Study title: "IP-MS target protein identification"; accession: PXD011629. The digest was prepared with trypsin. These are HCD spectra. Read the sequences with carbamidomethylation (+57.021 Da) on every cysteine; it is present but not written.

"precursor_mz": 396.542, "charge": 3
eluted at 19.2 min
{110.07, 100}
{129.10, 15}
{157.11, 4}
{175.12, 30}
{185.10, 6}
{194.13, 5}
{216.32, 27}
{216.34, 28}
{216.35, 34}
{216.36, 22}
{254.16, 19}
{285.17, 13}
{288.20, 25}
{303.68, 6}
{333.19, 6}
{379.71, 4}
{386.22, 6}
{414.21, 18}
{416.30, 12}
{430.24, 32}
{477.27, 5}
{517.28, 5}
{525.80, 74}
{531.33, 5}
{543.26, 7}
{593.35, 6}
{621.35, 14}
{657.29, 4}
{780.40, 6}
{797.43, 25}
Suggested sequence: RQEENDKLR
Confidence: near certain, 99%
Mods: none; Molecular formula: C47H82N18O18; Monoisotopic mass: 1186.6054 Da; Matched intensity: 22%; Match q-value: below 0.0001; Order not fixed by the main ion series: R1-Q2
Fragment assignments: y1-18 157.11 | y1 175.12 | b2 285.17 | y2 288.20 | a3 386.22 | b3 414.21 | y3 416.30 | y4 531.33 | b4 543.26 | b5 657.29